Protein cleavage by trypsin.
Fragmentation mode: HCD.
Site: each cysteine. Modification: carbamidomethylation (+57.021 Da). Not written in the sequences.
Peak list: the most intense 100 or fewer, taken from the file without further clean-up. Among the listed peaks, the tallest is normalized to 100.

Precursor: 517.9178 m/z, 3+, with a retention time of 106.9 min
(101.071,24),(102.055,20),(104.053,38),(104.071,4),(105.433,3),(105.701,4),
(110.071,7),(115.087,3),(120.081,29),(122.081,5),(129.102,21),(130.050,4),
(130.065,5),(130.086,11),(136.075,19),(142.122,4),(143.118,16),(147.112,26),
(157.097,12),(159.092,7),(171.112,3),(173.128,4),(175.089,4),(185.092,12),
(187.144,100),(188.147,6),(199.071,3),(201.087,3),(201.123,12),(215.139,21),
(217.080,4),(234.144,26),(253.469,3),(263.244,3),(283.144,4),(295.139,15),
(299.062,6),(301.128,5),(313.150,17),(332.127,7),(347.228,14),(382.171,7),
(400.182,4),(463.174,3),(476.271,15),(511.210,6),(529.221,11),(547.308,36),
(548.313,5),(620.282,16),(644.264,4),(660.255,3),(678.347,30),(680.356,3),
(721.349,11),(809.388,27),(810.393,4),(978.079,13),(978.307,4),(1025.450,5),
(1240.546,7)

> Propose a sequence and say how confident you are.
TLPSQSEMMAEISK
ID confidence: confident, 99%

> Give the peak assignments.
y1 at 147.112; y2 at 234.144; y3 at 347.228; y4 at 476.271; y5 at 547.308; y6 at 678.347; y7 at 809.388; y11 at 1240.546; b2 at 215.139; y1-H2O at 129.102; y1-NH3 at 130.086; a2 at 187.144; internal-PS-CO at 157.097; internal-IS-CO at 173.128; internal-PS at 185.092; internal-SE-H2O at 199.071; internal-AE at 201.087; internal-IS at 201.123; internal-SE at 217.080; internal-PSQ-H2O at 295.139; internal-PSQ at 313.150; internal-MAE at 332.127; internal-PSQS at 400.182; internal-PSQSE at 529.221; Q immonium at 101.071; E immonium at 102.055; M immonium at 104.053; a2 isotope at 188.147; y5 isotope at 548.313; y7 isotope at 810.393